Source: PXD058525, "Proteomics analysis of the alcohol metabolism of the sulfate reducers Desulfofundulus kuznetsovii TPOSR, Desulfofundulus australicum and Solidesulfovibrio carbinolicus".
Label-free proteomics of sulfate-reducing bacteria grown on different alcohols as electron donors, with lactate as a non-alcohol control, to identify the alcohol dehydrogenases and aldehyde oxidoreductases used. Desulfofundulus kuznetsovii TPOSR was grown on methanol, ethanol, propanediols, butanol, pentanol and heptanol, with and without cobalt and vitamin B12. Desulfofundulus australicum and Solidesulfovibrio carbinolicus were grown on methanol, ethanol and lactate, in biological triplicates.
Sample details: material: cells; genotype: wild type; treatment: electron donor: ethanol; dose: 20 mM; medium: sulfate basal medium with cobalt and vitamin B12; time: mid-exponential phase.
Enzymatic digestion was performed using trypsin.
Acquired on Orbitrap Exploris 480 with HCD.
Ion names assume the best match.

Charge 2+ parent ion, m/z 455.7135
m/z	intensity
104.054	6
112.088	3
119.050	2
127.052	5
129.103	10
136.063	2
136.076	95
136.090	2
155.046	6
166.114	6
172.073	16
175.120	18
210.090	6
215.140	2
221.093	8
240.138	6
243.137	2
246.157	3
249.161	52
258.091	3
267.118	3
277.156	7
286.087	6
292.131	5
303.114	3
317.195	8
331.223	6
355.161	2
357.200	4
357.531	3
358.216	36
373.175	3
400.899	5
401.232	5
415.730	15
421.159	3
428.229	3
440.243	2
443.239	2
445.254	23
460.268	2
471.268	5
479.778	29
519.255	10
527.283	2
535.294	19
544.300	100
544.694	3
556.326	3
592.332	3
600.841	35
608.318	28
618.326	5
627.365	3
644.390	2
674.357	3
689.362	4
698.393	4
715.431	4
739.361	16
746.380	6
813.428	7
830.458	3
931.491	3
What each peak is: y1 +R = 175.120, y2 +A = 246.157, y3 +A = 317.195, y4 +Q = 445.254, y5 +Y = 608.318, y6 +M = 739.361, b2 +GN = 172.073, b3 +M = 303.114, y4-NH3 = 428.229, b2-NH3 = 155.046, b3-NH3 = 286.087, immonium M = 104.054, immonium R-NH3 = 112.088, immonium Y = 136.076
Potential peptides: {"GNMYQAAR": 0.90}
PTMs: none | Monoisotopic mass: 909.4127 Da | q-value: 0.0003 | Source protein: Fis family transcriptional regulator (C3Y92_12350, A0A4P6HPF9) | Measured neutral mass: 909.412 Da